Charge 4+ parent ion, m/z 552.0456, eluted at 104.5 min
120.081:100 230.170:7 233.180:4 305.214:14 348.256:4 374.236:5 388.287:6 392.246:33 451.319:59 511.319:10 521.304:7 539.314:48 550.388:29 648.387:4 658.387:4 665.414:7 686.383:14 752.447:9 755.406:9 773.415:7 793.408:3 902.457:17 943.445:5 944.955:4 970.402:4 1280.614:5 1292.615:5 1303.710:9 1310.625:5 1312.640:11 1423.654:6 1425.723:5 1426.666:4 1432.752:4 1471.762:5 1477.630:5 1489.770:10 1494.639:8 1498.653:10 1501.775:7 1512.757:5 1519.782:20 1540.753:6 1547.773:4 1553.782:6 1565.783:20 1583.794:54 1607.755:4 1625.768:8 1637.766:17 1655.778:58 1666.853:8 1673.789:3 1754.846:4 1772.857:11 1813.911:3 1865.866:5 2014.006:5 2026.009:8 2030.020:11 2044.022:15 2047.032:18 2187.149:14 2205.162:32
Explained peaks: none
Assignment: unidentified

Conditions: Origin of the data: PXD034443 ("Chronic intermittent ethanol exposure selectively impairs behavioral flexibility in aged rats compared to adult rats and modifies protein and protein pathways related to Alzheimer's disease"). The sample originates from Rattus norvegicus. Recorded for this sample: material: hippocampus; time: aged (70 weeks old at start); tmt mix: ethanol gavage and water gavage rats; fraction: 19. Proteins were subjected to digestion with trypsin. MS used: Q Exactive HF.